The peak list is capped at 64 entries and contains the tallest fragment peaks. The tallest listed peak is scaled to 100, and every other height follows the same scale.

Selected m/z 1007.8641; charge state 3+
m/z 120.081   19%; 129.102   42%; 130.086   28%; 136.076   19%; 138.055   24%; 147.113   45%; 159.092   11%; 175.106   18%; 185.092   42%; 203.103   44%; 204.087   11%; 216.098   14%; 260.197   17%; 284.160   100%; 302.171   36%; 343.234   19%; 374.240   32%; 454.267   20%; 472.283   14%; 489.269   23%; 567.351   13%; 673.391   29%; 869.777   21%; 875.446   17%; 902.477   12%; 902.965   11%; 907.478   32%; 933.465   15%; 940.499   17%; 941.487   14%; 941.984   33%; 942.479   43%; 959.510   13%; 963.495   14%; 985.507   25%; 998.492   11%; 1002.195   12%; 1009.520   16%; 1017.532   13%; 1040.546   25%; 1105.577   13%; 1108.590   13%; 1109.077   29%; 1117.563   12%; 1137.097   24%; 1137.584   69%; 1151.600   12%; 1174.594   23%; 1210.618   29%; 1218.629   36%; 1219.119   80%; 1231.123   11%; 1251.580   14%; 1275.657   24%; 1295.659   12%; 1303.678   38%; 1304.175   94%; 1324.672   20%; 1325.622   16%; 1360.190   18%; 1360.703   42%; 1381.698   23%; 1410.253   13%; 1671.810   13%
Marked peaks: y1-H2O = 129.102; y1-NH3 = 130.086; imm(Y) = 136.076; y1 = 147.113; a2 = 175.106; b2-H2O = 185.092; b2 = 203.103; y2 = 260.197; b3-H2O = 284.160; b3 = 302.171; y3 = 374.240; b5-H2O = 454.267; b5 = 472.283; y4 = 489.269; b6-H2O = 567.351; y6 = 673.391; y8 = 875.446; y16 2+ = 902.477; y24 3+ = 907.478; y25 3+ = 940.499; precursor-NH3 3+ = 1002.195; b18 2+ = 1017.532; y18 2+ = 1040.546; b10 = 1105.577; b20-H2O 2+ = 1108.590; y19 2+ = 1109.077; b20 2+ = 1117.563; y20 2+ = 1137.584; y10 = 1151.600; b22 2+ = 1210.618; b11 = 1218.629; y21 2+ = 1219.119; y22 2+ = 1275.657; y23-NH3 2+ = 1295.659; y23 2+ = 1304.175; b24 2+ = 1324.672; y24 2+ = 1360.703; b25 2+ = 1381.698; y25 2+ = 1410.253
Proposed sequence: TTVLGLYGHYIRPQVGN(deam)YLSDAIDNIK
Conf.: low, 60%
Other candidates: TTVLGLYGHYIRPQ(deam)VGNYLSDAIDNIK, very low, 35%
Source protein: Apolipoprotein A-II (apoa2, A0A8C4DAE6) | Protein's organism: Dicentrarchus labrax

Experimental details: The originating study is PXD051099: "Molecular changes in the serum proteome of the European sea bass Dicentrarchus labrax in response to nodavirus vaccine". Origin (species): Dicentrarchus labrax. Experimental condition: material: blood serum. Digested with trypsin. Measurements were performed with Orbitrap Exploris 480 as the instrument.